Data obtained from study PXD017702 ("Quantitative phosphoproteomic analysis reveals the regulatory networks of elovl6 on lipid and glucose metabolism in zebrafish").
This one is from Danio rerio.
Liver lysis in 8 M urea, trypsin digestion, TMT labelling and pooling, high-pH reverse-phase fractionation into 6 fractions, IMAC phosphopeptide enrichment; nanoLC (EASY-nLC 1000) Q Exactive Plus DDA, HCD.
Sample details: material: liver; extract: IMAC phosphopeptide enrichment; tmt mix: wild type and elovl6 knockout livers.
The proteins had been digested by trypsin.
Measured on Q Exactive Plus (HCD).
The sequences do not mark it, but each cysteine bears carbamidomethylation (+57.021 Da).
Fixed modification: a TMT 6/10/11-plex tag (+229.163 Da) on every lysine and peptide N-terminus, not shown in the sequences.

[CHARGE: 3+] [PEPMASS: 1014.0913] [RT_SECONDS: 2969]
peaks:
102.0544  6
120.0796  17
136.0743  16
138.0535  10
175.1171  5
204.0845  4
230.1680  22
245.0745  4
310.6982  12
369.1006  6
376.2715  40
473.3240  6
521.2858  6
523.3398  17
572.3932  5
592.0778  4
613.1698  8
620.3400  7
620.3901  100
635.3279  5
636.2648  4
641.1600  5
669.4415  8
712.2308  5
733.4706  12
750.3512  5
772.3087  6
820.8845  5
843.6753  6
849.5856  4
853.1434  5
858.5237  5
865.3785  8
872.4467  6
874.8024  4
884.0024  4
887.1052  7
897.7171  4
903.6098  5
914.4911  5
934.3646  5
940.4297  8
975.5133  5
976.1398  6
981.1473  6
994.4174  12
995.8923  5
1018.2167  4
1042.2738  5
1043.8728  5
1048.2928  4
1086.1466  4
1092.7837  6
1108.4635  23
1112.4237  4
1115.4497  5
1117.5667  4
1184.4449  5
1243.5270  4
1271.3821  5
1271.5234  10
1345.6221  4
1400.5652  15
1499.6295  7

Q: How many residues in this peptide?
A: Residue count: 21.

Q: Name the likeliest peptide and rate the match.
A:
- YGANDDENYEVS(ph)S(ph)DDEDLPFK [fairly high]

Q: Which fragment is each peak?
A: 620.39: y3; 376.27: y1; 1108.46: b8; 230.17: whole tag; 120.08: Imm-F; 523.34: y2; 136.07: Imm-Y; 1400.57: b10; 733.47: y4; 310.70: y3²⁺; 994.42: b7; 1271.52: b9; 865.38: b6; 1499.63: b11; 102.05: Imm-E; 521.29: b3; 750.35: b5; 635.33: b4; 245.07: DE internal; 1243.53: a9

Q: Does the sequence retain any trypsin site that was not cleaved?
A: No site was missed.

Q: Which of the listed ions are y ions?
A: y1, y2, y3 and y4.